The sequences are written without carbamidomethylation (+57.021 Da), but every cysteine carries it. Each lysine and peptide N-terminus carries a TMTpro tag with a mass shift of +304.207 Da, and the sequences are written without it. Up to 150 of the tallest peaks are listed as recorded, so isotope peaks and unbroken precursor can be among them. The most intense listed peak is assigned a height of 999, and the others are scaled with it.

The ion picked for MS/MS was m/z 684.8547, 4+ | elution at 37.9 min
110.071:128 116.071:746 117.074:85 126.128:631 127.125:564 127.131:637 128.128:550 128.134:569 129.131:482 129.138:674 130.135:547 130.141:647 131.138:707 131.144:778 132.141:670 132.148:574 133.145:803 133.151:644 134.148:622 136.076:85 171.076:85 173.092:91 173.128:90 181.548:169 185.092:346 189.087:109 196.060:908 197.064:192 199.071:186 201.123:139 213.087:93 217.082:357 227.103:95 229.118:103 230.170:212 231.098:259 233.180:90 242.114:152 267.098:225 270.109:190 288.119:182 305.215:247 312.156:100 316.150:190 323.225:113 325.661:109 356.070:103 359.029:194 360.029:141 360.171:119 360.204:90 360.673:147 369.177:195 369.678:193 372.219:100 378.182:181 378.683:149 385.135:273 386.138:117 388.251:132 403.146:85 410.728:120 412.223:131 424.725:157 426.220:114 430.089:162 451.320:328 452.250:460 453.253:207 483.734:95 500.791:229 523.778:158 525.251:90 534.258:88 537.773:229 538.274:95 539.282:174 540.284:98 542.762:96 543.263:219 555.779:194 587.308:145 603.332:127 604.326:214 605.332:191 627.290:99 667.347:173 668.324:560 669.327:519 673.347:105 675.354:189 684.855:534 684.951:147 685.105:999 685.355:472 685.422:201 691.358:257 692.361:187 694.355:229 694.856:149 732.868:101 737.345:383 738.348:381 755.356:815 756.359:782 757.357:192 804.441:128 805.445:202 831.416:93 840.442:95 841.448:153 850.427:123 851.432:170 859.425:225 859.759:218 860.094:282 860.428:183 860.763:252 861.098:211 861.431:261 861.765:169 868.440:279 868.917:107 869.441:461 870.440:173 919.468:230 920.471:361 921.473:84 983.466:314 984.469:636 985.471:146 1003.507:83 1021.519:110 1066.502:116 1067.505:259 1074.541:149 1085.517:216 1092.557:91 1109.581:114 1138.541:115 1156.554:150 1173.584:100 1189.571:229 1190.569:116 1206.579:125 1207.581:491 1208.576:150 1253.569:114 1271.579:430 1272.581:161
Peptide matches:
#1 REEEPEVVDSFDTERYK [0.90]
Modified residues: only the fixed ones
Molecular formula: C107[13C]14H188N26[15N]4O41
Theoretical neutral mass: 2735.3899 Da
Error: -0.1 ppm
Intensity explained: 38%
Cleavages seen: 9 of 16
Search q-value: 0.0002
Source protein: Large ribosomal subunit protein mL55 (Mrpl55, Q9CZ83)
Observed mass: 2735.390 Da
Labelled peaks: 451.320 y1; 500.791 y5 2+; 675.354 y8 2+; 732.868 y9 2+; 1138.541 y16 2+; 360.204 b3 2+; 424.725 b4 2+; 1074.541 b6; 537.773 b6 2+; 587.308 b7 2+; 694.355 b9 2+; 868.917 b12 2+; 831.416 b4-NH3; 684.855 precursor 4+; 136.076 imm. Y; 305.215 intact tag; 126.128 tag reporter; 127.125 tag reporter; 127.131 tag reporter; 128.128 tag reporter; 128.134 tag reporter; 129.131 tag reporter; 129.138 tag reporter; 130.135 tag reporter; 130.141 tag reporter; 131.138 tag reporter; 131.144 tag reporter; 132.141 tag reporter; 132.148 tag reporter; 133.145 tag reporter; 133.151 tag reporter; 134.148 tag reporter; 538.274 b6 2+ isotope; 685.105 precursor 4+ isotope; 685.355 precursor 4+ 2nd isotope; 694.856 b9 2+ isotope

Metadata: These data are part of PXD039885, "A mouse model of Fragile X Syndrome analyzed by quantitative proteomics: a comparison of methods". Sampled organism(s): Mus musculus. Sample conditions: material: cerebellum; tmt mix: wild type and Fmr1 knockout. enzyme=trypsin. MS instrument: Orbitrap Eclipse | fragmentation: HCD.